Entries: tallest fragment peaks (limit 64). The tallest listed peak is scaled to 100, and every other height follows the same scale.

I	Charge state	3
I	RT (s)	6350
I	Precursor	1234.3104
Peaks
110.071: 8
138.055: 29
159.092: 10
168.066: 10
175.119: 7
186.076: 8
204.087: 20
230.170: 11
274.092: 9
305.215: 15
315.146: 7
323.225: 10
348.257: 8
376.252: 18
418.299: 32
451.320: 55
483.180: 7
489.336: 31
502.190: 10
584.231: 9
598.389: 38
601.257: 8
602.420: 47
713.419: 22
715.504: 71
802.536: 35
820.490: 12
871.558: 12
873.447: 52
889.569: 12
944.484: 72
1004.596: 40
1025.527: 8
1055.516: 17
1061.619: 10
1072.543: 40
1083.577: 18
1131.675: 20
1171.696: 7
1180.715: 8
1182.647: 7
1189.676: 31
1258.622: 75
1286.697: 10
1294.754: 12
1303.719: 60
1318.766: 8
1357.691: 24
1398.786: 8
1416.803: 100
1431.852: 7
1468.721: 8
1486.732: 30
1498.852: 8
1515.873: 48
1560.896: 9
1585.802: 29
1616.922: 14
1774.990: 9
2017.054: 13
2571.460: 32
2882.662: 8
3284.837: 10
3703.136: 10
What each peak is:
451.320: y_1
598.389: y_2
713.419: y_3
873.447: y_4
944.484: y_5
1072.543: y_6
1258.622: y_7
1357.691: y_8
1486.732: y_9
1585.802: y_10
376.252: b_1
489.336: b_2
602.420: b_3
715.504: b_4
802.536: b_5
889.569: b_6
1004.596: b_7
1061.619: b_8
1189.676: b_9
1303.719: b_10
1416.803: b_11
1515.873: b_12
1616.922: b_13
2017.054: b_18
1055.516: y_6-NH3
1468.721: y_9-H2O
871.558: b_6-H2O
1286.697: b_10-NH3
1398.786: b_11-H2O
1498.852: b_12-NH3
348.257: a_1
315.146: internal WQ
159.092: W immonium
305.215: whole tag
Likeliest peptide: [TMTpro]-AILLSSDGQNLVTGGDNGVVEVWQAC[Carbamidomethyl]DFK[TMTpro]
Chance of being right: 99%
Elemental formula: C150[13C]14H260N38[15N]4O52S | Theoretical neutral mass: 3699.9064 Da | Error: +0.8 ppm | Bond coverage: 24 of 28 | Taxon: Rattus norvegicus | Measured neutral mass: 3699.909 Da | Residues whose order the peaks leave open: G14-G18

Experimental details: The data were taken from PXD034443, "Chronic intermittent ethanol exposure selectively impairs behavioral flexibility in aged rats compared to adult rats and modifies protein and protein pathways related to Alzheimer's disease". The sample under study is from Rattus norvegicus. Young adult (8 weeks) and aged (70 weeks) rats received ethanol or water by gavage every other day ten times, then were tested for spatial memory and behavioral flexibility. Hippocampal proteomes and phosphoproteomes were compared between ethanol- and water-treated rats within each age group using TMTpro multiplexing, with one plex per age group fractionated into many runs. Digestion was done with trypsin. The instrument in this experiment was Q Exactive HF.